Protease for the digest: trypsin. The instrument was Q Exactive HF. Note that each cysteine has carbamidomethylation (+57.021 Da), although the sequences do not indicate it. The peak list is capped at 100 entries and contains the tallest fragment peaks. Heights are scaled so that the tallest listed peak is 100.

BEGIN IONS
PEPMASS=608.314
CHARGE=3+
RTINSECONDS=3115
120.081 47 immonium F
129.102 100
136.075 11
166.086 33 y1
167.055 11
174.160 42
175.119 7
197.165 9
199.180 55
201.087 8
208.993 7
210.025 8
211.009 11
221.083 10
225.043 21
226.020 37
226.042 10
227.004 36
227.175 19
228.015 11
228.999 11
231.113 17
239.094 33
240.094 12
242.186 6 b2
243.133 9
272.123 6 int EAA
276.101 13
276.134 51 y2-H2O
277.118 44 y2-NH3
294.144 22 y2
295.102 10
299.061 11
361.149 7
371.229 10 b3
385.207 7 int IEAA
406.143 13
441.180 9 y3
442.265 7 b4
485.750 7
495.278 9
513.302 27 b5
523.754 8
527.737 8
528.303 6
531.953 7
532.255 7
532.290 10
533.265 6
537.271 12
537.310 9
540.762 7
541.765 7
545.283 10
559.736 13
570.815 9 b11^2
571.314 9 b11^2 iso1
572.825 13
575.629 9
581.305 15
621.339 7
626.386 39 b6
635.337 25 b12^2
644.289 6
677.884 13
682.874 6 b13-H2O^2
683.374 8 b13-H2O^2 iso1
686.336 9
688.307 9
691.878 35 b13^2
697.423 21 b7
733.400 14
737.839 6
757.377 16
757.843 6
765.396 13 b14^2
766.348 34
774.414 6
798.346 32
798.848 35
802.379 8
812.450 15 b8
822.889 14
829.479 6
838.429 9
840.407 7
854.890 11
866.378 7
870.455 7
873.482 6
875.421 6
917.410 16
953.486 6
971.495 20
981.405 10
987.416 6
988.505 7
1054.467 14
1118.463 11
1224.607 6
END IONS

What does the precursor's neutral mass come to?
Applying (m/z − 1.00728) × 3 yields 1821.920 Da.

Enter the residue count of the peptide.
Length: 16 residues.

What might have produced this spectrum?
KIEAALADKEAELM(ox)QF
How sure: 0.99